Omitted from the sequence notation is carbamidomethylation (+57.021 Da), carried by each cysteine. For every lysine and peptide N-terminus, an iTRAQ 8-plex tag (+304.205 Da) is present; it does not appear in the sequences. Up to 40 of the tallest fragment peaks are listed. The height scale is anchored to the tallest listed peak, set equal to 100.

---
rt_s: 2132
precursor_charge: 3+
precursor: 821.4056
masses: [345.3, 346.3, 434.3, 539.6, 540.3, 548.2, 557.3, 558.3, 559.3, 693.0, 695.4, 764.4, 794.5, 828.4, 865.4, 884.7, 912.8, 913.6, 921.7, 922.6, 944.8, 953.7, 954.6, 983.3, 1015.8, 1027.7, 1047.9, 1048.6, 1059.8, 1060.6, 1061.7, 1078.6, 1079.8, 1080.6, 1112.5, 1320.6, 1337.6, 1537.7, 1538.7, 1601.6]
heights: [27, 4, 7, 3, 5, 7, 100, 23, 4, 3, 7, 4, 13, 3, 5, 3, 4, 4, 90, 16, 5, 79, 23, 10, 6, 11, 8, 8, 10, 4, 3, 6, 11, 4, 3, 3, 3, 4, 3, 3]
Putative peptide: ENFVAGRPPEM[Oxidation]GQGDPDVAR
How sure: 99%
Elemental formula: C97[13C]7H164N31[15N]O35S | Calculated monoisotopic mass: 2461.1963 Da | Intensity explained: 54% | Cleavages seen: 7 of 19 | From protein: Fucose kinase (Fcsk, A0ABK0LNN2) | Residues: 328-347 | Residues whose order the peaks leave open: V4-A5, G6-R7, P8-D15, P16-D17, V18-R20
Peak labels:
y5	557.3
b15++	953.7
y3	345.3
y5 iso1	558.3
b4 or b12-H2O++	794.5
b17++	1059.8
b3	695.4
b1	434.3
b2	548.2
b7	1078.6
y5-NH3	540.3
b5	865.4
y17++	884.7

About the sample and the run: Organism: Rattus rattus. Protease used: trypsin. The measurements used LTQ Orbitrap Velos as the mass spectrometer and CID for fragmentation. Expect fragment mass errors of up to 0.5 m/z.